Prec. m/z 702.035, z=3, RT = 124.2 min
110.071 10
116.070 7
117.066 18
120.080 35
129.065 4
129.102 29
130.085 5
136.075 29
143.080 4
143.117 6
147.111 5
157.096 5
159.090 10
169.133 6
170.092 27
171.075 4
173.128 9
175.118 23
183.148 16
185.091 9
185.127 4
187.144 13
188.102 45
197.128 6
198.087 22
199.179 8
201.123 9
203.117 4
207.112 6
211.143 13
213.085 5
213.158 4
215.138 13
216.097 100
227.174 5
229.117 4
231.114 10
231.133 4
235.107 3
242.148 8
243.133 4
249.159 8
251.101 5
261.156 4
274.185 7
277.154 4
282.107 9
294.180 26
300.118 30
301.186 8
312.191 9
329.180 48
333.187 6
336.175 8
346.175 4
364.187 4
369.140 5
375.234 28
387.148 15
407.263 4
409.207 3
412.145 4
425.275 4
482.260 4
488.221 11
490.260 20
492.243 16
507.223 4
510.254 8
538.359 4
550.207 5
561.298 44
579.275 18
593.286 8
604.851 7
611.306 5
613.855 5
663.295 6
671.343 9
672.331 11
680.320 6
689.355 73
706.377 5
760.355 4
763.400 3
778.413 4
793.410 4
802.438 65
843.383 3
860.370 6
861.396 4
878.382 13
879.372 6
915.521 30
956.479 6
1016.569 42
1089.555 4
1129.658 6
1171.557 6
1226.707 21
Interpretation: [+57.0215]-SALYSPSDPLTLLQADTVR (more likely than not, 75%)
Observed mass: 2103.083 Da
Interpreted peaks:
175.118: y1
274.185: y2
375.234: y3
490.260: y4
561.298: y5
689.355: y6
802.438: y7
915.521: y8
1016.569: y9
1129.658: y10
1226.707: y11
613.855: y11^2
216.097: b2
329.180: b3
492.243: b4
579.275: b5
878.382: b8
671.343: y6-H2O
672.331: y6-NH3
336.175: y6-H2O^2
604.851: y11-H2O^2
706.377: y13-NH3^2
198.087: b2-H2O
860.370: b8-H2O
1171.557: b11-H2O
117.066: a1
188.102: a2
301.186: a3
157.096: internal-SP-CO
173.128: internal-TV-CO
183.148: internal-PL-CO
185.091: internal-SP
185.127: internal-AL
187.144: internal-LT-CO
197.128: internal-LT-H2O
199.179: internal-LL-CO
201.123: internal-TV
211.143: internal-PL
213.085: internal-DP
215.138: internal-LT
227.174: internal-LL
242.148: internal-LQ
249.159: internal-LY-CO
251.101: internal-YS
277.154: internal-LY
282.107: internal-PSD-H2O
294.180: internal-PLT-H2O
300.118: internal-PSD
312.191: internal-PLT
346.175: internal-LYS-H2O
364.187: internal-LYS
387.148: internal-SPSD
425.275: internal-PLTL
510.254: internal-PSDPL
538.359: internal-PLTLL
136.075: imm Y

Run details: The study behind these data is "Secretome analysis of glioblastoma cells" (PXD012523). The sample material stems from Homo sapiens. The sample: strain: LN308 glioblastoma cell line; material: conditioned medium (secretome); medium: serum-free DMEM; extract: ethanol-precipitated proteins, tryptic digest. Digestion enzyme: trypsin. Spectra were acquired by HCD fragmentation; the instrument was Q Exactive.